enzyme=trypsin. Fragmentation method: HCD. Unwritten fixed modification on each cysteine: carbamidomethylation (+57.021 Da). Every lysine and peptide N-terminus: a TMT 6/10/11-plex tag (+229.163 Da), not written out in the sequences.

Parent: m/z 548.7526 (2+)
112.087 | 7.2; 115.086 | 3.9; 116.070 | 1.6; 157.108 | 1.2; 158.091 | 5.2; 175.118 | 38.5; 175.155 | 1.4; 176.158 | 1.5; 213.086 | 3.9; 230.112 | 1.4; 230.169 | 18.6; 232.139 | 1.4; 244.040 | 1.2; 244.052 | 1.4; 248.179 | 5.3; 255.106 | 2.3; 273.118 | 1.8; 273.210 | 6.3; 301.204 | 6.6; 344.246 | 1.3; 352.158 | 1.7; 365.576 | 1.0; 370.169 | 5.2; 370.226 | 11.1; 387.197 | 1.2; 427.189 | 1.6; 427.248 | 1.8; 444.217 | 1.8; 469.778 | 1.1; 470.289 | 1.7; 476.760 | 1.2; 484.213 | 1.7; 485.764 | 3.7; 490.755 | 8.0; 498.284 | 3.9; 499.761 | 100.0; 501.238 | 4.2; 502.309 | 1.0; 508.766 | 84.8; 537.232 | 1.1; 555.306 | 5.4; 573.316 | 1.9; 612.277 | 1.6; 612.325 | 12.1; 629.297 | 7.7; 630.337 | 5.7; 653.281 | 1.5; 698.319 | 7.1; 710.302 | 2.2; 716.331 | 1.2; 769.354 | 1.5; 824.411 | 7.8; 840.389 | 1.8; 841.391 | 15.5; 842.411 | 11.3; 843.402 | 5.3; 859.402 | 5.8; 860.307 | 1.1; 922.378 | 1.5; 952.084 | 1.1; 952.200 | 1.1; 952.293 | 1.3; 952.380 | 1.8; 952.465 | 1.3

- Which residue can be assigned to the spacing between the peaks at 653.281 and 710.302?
  The spacing of 57.021 matches glycine (G), whose residue mass is 57.021.

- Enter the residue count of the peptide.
  9 residues.

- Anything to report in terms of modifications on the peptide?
  Yes, the following: phosphorylation on S2.

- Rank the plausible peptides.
  AS(+79.97)GAGGPDR
Posterior probability: 99%

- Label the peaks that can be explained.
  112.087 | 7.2 R-NH3 immonium; 115.086 | 3.9 unknown; 116.070 | 1.6 unknown; 157.108 | 1.2 y(1)-H2O; 158.091 | 5.2 y(1)-NH3; 175.118 | 38.5 y(1); 175.155 | 1.4 unknown; 176.158 | 1.5 unknown; 213.086 | 3.9 PD internal; 230.112 | 1.4 unknown; 230.169 | 18.6 tag ion; 232.139 | 1.4 unknown; 244.040 | 1.2 unknown; 244.052 | 1.4 unknown; 248.179 | 5.3 unknown; 255.106 | 2.3 unknown; 273.118 | 1.8 y(2)-NH3; 273.210 | 6.3 a(1); 301.204 | 6.6 b(1); 344.246 | 1.3 unknown; 352.158 | 1.7 unknown; 365.576 | 1.0 unknown; 370.169 | 5.2 y(3)-NH3; 370.226 | 11.1 b(2)-H3PO4; 387.197 | 1.2 y(3); 427.189 | 1.6 y(4)-NH3; 427.248 | 1.8 b(3)-H3PO4; 444.217 | 1.8 y(4); 469.778 | 1.1 unknown; 470.289 | 1.7 unknown; 476.760 | 1.2 unknown; 484.213 | 1.7 y(5)-NH3; 485.764 | 3.7 unknown; 490.755 | 8.0 unknown; 498.284 | 3.9 b(4)-H3PO4; 499.761 | 100.0 p-H3PO4²⁺; 501.238 | 4.2 y(5); 502.309 | 1.0 unknown; 508.766 | 84.8 unknown; 537.232 | 1.1 unknown; 555.306 | 5.4 b(5)-H3PO4; 573.316 | 1.9 unknown; 612.277 | 1.6 unknown; 612.325 | 12.1 b(6)-H3PO4; 629.297 | 7.7 y(7); 630.337 | 5.7 unknown; 653.281 | 1.5 b(5); 698.319 | 7.1 y(8)-H3PO4; 710.302 | 2.2 b(6); 716.331 | 1.2 unknown; 769.354 | 1.5 unknown; 824.411 | 7.8 b(8)-H3PO4; 840.389 | 1.8 unknown; 841.391 | 15.5 unknown; 842.411 | 11.3 unknown; 843.402 | 5.3 unknown; 859.402 | 5.8 unknown; 860.307 | 1.1 unknown; 922.378 | 1.5 b(8); 952.084 | 1.1 unknown; 952.200 | 1.1 unknown; 952.293 | 1.3 unknown; 952.380 | 1.8 unknown; 952.465 | 1.3 unknown

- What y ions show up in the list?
  y1, y3, y4, y5 and y7.

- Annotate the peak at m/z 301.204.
  m/z 301.204 corresponds to b(1), i.e. the first residue (A), charge 1+.

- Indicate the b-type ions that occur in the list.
  b1, b5, b6 and b8.

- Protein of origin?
  Protein kinase domain-containing protein (CHLRE_09g402478v5, A0A2K3DF38), residues 1104 to 1112.